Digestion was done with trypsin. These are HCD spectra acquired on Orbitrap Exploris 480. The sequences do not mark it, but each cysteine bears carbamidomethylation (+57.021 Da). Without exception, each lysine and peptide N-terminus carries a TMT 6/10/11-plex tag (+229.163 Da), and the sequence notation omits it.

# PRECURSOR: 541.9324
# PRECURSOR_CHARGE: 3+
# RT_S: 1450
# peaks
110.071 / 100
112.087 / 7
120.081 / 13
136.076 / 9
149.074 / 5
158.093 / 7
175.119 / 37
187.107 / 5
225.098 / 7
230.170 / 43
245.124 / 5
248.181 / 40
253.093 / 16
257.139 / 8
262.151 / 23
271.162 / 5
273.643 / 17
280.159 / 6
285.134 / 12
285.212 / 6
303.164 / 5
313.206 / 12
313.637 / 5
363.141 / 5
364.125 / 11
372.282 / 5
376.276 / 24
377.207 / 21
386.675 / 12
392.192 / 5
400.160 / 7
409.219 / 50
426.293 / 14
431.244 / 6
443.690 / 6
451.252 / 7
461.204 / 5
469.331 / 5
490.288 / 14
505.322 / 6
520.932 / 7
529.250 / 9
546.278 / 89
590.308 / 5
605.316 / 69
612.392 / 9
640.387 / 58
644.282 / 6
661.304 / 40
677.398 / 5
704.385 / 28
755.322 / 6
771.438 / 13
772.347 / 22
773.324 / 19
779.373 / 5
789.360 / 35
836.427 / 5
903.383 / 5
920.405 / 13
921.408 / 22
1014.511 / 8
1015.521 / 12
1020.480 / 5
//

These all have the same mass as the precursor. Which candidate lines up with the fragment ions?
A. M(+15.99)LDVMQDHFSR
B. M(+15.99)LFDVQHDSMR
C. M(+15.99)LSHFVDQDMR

A (M(+15.99)LDVMQDHFSR).

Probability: 99%
Ion assignments: 110.071 immonium H; 112.087 immonium R-NH3; 120.081 immonium F; 158.093 y(1)-NH3; 175.119 y(1); 225.098 internal DH-CO; 230.170 tag ion; 245.124 y(2)-NH3; 253.093 internal DH; 257.139 internal HF-CO; 262.151 y(2); 273.643 y(4)++; 285.134 internal HF; 377.207 b(1); 386.675 y(6)-NH3++; 392.192 y(3)-NH3; 400.160 internal DHF; 409.219 y(3); 426.293 b(2)-CH4SO; 490.288 b(2); 529.250 y(4)-NH3; 546.278 y(4); 605.316 b(3); 640.387 b(4)-CH4SO; 644.282 y(5)-NH3; 661.304 y(5); 704.385 b(4); 789.360 y(6); 903.383 y(7)-NH3; 920.405 y(7); 1014.511 b(7)-CH4SO